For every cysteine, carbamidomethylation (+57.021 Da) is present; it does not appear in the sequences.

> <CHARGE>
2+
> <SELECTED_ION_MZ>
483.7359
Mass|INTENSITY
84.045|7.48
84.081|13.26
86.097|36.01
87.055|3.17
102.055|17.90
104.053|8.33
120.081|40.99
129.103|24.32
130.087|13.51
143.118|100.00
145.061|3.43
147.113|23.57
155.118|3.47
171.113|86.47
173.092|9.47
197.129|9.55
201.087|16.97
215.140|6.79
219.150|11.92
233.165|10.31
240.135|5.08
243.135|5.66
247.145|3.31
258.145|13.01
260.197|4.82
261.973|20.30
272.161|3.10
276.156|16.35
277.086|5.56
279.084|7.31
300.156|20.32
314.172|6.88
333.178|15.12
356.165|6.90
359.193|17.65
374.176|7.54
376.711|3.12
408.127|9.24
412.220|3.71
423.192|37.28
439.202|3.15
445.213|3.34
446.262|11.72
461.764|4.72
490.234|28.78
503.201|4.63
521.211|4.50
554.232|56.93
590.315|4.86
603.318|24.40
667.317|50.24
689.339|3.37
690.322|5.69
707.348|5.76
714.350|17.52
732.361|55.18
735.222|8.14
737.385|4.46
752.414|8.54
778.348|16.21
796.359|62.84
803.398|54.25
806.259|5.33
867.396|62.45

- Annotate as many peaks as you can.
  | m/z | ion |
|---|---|
| 147.11 | y1 +K |
| 276.16 | y2 +E |
| 423.19 | y3 +M(+15.99) |
| 554.23 | y4 +M |
| 667.32 | y5 +I |
| 796.36 | y6 +E |
| 867.40 | y7 +A |
| 171.11 | b2 +VA |
| 300.16 | b3 +E |
| 129.10 | y1-H2O |
| 130.09 | y1-NH3 |
| 258.15 | y2-H2O |
| 359.19 | y3-CH4SO |
| 490.23 | y4-CH4SO |
| 603.32 | y5-CH4SO |
| 732.36 | y6-CH4SO |
| 778.35 | y6-H2O |
| 803.40 | y7-CH4SO |
| 143.12 | a2 |
| 272.16 | a3 |
| 173.09 | int. AE-CO |
| 201.09 | int. AE |
| 215.14 | int. EI-CO |
| 243.14 | int. EI |
| 277.09 | int. M(+15.99)E |
| 279.08 | int. MM(+15.99) |
| 314.17 | int. AEI |
| 356.17 | int. EIM-H2O |
| 374.18 | int. EIM |
| 408.13 | int. MM(+15.99)E |
| 445.21 | int. AEIM |
| 521.21 | int. EIMM(+15.99) |
| 84.05 | imm(E-H2O) |
| 84.08 | imm(K-NH3) |
| 86.10 | imm(L/I) |
| 102.06 | imm(E) |
| 104.05 | imm(M) |

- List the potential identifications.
  VAEIMM(+15.99)EK, 98%

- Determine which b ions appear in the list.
  b2 and b3.

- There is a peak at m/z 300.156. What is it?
  m/z 300.156 corresponds to b3, i.e. the first 3 residues (VAE), charge 1+.